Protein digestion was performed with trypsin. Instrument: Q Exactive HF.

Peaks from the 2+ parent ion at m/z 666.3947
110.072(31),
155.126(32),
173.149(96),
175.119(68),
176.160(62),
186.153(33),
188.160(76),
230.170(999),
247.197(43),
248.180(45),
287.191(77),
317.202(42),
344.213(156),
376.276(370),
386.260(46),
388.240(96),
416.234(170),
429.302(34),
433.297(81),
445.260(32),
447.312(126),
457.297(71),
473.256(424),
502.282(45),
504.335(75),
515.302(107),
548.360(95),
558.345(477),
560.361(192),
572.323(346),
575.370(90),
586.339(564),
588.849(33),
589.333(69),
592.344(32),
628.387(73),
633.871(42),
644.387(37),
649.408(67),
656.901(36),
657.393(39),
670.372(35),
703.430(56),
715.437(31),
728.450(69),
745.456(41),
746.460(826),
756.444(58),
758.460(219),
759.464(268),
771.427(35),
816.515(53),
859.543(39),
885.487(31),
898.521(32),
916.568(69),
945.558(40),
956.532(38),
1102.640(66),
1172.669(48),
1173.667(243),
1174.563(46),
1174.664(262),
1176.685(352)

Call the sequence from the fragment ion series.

Neutral precursor mass: 1330.775 Da, from m/z 666.3947 at charge 2+.

Series: y; read from: C-terminus; start: water plus a proton (19.018):
y1 376.276: +357.258 = K(+229.16)
y2 447.312: +71.036 = A
y3 548.360: +101.048 = T
y4 649.408: +101.048 = T
y5 746.460: +97.052 = P
y6 859.543: +113.083 = L/I
y7 916.568: +57.025 = G
Delta (MH+ - last y): 415.21 = a gap that may be A + D, or E + G, after taking off the terminal +229.16 (this step gives no order)

b ladder as read from the N-terminus, with a proton (1.007) as the base:
b1 287.191: +286.184 = G with the terminal +229.16
b2 416.234: +129.043 = E
b3 473.256: +57.022 = G
b4 586.339: +113.083 = L/I
b(n) 885.487: +299.148 = a gap that may be L/I + W (this step gives no order)
b(n) 956.532: +71.045 = A
Last b ion to MH+ minus water: 357.24 = K(+229.16)

The matched sequence, [TMT6plex]-GEGIPTTAK[TMT6plex], has a theoretical mass of 1330.786 Da. The masses do not tell L from I, so that choice is not read from the ladders.

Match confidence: 99%
Explained peaks:
376.28 → y1
447.31 → y2
548.36 → y3
649.41 → y4
746.46 → y5
859.54 → y6
916.57 → y7
287.19 → b1
416.23 → b2
473.26 → b3
586.34 → b4
885.49 → b7
956.53 → b8
429.30 → y2-18
728.45 → y5-18
388.24 → a2
445.26 → a3
558.35 → a4
657.39 → prec-18^2
230.17 → intact tag